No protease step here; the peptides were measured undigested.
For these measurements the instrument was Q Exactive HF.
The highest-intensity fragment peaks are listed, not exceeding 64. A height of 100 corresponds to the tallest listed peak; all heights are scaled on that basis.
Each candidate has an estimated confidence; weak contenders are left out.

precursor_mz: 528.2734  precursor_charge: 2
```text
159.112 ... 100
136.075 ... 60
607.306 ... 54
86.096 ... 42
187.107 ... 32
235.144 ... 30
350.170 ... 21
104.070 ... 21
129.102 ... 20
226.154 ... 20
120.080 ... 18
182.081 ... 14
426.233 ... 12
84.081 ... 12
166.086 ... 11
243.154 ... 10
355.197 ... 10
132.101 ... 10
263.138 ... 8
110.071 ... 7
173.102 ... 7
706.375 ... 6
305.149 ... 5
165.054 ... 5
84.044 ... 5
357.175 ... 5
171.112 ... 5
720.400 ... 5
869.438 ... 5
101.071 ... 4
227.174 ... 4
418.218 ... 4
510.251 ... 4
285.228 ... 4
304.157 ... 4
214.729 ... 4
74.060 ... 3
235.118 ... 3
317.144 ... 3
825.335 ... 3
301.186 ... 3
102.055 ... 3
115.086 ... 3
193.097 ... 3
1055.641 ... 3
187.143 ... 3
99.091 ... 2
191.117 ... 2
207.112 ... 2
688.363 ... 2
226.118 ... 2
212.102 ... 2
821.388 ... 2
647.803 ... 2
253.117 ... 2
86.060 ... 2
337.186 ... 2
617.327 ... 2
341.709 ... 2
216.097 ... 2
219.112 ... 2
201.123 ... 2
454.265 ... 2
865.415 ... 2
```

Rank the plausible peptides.
#1 SVYVPKEAY | very high

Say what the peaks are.
mz,ion
182.081,y1 +Y
253.117,y2 +A
510.251,y4 +KE
607.306,y5 +P
304.157,y5++
706.375,y6 +V
869.438,y7 +Y
187.107,b2 +SV
350.170,b3 +Y
688.363,y6-H2O
159.112,a2
226.154,internal-PK
235.144,internal-VY-CO
263.138,internal-VY
337.186,internal-PKE-H2O
355.197,internal-PKE
426.233,internal-PKEA
454.265,internal-VPKE
84.044,imm E-H2O
84.081,imm K-NH3
102.055,imm E
136.075,imm Y

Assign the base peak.
That's a2 at m/z 159.112, in other words the first 2 residues (SV), charge 1+, minus CO.

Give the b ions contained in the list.
b2 and b3.